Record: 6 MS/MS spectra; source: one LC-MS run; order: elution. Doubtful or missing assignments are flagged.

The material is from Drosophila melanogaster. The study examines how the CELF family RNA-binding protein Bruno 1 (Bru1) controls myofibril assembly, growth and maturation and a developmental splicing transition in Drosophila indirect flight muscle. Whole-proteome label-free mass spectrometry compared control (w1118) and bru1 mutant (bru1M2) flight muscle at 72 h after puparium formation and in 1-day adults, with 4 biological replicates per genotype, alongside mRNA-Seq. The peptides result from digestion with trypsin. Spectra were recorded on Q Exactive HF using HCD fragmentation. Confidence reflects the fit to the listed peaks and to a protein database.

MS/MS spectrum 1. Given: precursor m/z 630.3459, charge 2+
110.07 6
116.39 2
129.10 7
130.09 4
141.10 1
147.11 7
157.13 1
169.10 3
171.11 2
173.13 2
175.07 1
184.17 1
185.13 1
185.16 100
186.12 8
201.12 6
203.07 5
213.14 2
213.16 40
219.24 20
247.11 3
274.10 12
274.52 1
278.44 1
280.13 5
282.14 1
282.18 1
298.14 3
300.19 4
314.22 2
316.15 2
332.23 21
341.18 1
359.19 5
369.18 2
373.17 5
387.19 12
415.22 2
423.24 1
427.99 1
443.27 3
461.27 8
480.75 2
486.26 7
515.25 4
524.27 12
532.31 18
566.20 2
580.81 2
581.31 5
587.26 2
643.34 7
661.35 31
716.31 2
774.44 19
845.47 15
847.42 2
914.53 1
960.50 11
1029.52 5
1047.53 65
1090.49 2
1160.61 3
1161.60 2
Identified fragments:
mz,ion
185.16,a2
1047.53,y9
213.16,b2
661.35,y5
332.23,y2
774.44,y6
532.31,y4
845.47,y7
524.27,y9(2+)
387.19,internal LSDA
274.10,internal SDA
960.50,y8
461.27,y3
643.34,y5-H2O
486.26,b5
147.11,y1
129.10,y1-H2O
201.12,internal LS
203.07,internal SD
1029.52,y9-H2O
130.09,y1-NH3
300.19,b3
1160.61,y10
443.27,y3-H2O
298.14,internal LSD-H2O
480.75,y8(2+)
415.22,b4
580.81,y10(2+)
314.22,y2-H2O
173.13,internal LS-CO
316.15,internal LSD
282.18,b3-H2O
423.24,y7(2+)
175.07,internal SD-CO
Best candidate: VLSDAIEAEK(cam)K
P(correct): 75%
Observed mass: 1258.677 Da

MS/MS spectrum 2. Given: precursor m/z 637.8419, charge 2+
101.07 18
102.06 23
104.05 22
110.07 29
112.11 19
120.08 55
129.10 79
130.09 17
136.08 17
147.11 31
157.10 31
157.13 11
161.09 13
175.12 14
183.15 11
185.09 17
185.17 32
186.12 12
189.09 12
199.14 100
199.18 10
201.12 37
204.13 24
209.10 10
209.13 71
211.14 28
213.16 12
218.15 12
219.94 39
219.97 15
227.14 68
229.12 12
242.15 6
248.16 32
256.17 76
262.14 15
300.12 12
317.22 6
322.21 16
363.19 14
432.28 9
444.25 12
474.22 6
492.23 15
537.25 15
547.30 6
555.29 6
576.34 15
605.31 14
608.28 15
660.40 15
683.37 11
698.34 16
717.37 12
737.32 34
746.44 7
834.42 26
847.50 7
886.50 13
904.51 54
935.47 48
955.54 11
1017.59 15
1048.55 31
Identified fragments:
mz,ion
199.14,a2
129.10,y1-H2O
209.13,b2-H2O
227.14,b2
935.47,y8
248.16,y2
1048.55,y9
147.11,y1
834.42,y7
102.06,E immonium
112.11,a1
101.07,Q immonium
130.09,y1-NH3
322.21,b3-H2O
492.23,y4
605.31,y5
363.19,y3
474.22,y4-H2O
Best candidate: (+26)-ISLTTQLEDTK
P(correct): 85%
Intensity explained: 42%; Bonds covered: 8 of 10; Observed mass: 1273.669 Da

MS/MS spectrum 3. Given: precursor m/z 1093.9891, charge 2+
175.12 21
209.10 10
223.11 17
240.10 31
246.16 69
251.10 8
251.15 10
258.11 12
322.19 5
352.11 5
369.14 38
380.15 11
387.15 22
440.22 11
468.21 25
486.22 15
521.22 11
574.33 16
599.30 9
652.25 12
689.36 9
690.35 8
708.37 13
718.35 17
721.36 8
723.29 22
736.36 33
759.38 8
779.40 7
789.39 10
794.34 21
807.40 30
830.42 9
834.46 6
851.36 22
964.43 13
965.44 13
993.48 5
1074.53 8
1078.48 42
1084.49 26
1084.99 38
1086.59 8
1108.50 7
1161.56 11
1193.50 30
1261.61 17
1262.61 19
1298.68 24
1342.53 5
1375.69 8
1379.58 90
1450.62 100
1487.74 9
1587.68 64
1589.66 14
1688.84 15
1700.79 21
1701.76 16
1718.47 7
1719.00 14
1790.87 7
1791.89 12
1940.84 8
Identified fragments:
mz,ion
1450.62,y12
1379.58,y11
246.16,y2
1587.68,y13
1078.48,y9
369.14,b3-H2O
1084.99,p-NH3(2+)
736.36,b6
240.10,b2-H2O
1193.50,y10
807.40,b7
1084.49,p-H2O(2+)
468.21,b4-H2O
387.15,b3
723.29,y6
851.36,y7
1700.79,y14
175.12,y1
794.34,y13(2+)
718.35,b6-H2O
486.22,b4
965.44,y8+i
708.37,a6
964.43,y8
258.11,b2
652.25,y5
521.22,y4
209.10,internal HA
251.15,internal LH
789.39,b7-H2O
599.30,b5
1940.84,b16
1108.50,b9
779.40,a7
322.19,internal LHA
993.48,b8
Best candidate: EQEVLHAWDNLQAMC(cam)DAR isolated at M+1
P(correct): 99%
Elemental formula: C91H140N28O31S2; Intensity explained: 75%; Bonds covered: 15 of 17; Observed mass: 2185.964 Da (M+1 peak)

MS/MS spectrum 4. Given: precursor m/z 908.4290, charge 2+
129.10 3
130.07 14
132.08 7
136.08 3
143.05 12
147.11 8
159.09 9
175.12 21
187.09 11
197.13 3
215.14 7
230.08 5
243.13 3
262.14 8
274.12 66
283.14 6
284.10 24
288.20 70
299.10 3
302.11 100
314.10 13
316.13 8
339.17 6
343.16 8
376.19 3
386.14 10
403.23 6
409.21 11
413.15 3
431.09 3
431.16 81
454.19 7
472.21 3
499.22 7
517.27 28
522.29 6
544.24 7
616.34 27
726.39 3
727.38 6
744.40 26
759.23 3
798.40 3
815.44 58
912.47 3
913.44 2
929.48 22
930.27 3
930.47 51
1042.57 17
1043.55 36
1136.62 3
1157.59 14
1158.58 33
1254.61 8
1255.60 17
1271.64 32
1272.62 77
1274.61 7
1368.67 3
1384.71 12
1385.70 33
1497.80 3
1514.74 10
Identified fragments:
mz,ion
302.11,b2
431.16,b3
1272.62,y11
288.20,y2
274.12,a2
815.44,y7
930.47,y8
1043.55,y9
1158.58,y10
1385.70,y12
517.27,y4
616.34,y5
744.40,y6
284.10,b2-H2O
175.12,y1
1255.60,y11-NH3
1514.74,y13
159.09,W immonium
343.16,internal IND
1254.61,y11-H2O
316.13,internal WE
544.24,b4
215.14,internal EI-CO
403.23,y3
727.38,y6-NH3
230.08,internal ND
472.21,internal EIND
726.39,y6-H2O
1368.67,y12-NH3
798.40,y7-NH3
413.15,b3-H2O
243.13,internal EI
913.44,y8-NH3
Best candidate: DWEINDLN(deam)AQVNDLR
P(correct): 98%
Elemental formula: C77H118N22O29; Intensity explained: 76%; Bonds covered: 13 of 14; Observed mass: 1814.843 Da

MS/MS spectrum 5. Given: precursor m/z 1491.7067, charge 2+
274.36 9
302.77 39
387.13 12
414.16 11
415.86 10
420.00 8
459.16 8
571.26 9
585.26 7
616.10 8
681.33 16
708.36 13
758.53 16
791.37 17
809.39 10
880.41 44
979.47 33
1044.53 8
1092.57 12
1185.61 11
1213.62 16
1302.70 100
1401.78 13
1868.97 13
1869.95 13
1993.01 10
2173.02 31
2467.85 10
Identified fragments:
mz,ion
1302.70,y12
880.41,y8
979.47,y9
2173.02,y20
791.37,b10-H2O
708.36,y6
1401.78,y13
1092.57,y10
414.16,internal PGSGD
809.39,b10
Best candidate: GAPGSGDGPLPAEEDDDVPLLVGDFDEVAK isolated at M+1
P(correct): 60%
Observed mass: 2981.399 Da (M+1 peak)

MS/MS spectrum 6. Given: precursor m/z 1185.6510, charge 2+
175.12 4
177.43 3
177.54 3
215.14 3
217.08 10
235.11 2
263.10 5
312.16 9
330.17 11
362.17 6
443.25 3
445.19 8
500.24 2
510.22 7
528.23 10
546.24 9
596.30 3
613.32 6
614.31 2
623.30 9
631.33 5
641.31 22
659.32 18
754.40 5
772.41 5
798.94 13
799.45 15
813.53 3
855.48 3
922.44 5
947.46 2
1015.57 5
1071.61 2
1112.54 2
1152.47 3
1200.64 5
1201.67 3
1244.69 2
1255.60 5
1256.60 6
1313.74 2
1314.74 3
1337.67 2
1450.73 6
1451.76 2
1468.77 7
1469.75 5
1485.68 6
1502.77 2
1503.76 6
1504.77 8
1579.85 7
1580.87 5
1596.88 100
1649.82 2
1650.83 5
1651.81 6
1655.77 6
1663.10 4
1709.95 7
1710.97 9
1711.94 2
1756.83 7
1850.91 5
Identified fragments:
mz,ion
1596.88,y13
641.31,b6-H2O
659.32,b6
799.45,y13(2+)+i
798.94,y13(2+)
330.17,b3
528.23,b5-H2O
217.08,b2
546.24,b5
312.16,b3-H2O
445.19,b4
1709.95,y14
1579.85,y13-NH3
631.33,a6
754.40,b7-H2O
772.41,b7
1650.83,b14-H2O
855.48,y14(2+)
443.25,internal LDTL
813.53,y7
1314.74,y11+i
215.14,internal TL
1313.74,y11
1071.61,y9
Best candidate: SELDTLIPWLEEELRGQVIK isolated at M+2
P(correct): 99%
Elemental formula: C107H174N26O34; Intensity explained: 60%; Bonds covered: 9 of 19; Observed mass: 2369.287 Da (M+2 peak)